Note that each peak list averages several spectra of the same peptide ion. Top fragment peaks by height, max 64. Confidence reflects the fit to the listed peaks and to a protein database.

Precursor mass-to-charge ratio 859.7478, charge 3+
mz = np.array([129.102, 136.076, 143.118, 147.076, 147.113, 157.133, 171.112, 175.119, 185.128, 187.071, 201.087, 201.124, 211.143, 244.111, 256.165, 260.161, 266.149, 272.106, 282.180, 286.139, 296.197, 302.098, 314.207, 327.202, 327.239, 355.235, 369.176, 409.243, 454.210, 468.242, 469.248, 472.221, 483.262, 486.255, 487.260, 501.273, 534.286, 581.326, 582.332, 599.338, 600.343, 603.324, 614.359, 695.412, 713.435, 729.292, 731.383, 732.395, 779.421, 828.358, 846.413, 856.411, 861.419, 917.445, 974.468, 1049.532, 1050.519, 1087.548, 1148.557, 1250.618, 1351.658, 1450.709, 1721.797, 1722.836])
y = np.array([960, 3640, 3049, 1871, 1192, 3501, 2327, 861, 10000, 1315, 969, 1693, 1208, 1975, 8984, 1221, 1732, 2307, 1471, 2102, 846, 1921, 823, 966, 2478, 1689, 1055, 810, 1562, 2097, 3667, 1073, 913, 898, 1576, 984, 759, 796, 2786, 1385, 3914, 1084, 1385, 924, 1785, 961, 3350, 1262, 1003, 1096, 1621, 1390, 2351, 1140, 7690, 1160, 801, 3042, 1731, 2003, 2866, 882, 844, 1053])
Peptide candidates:
1. (+71.04)-IAAVAEDGEPCVTYIGADGAGHYVK (confidence 0.99)
Modifications: propionamide on the N-terminus
Formula: C113H173N29O38S
Calculated mass: 2576.2217 Da
Backbone bonds with an ion: 13 of 24
From protein: 6-phosphogluconate dehydrogenase, decarboxylating (gnd, P00350)
Organism: Escherichia coli
Order taken from the database: V4-V12, G19-A20, G21-H22, Y23-V24
Interpreted peaks:
b1	185.128
b2	256.165
y10	974.468
Y immonium	136.076
a1	157.133
y7	731.383
int. AV-CO	143.118
y11	1087.548
y13	1351.658
int. AV	171.112
y12	1250.618
int. EDG	302.098
int. VT	201.124
y8	846.413
int. GE	187.071
y7 M+1	732.395
y1	147.113
y9	917.445
y5	603.324
int. AE	201.087
b3	327.202
y1-H2O	129.102
y3	409.243

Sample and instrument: The sample derives from Escherichia coli. MS/MS fragmentation: HCD.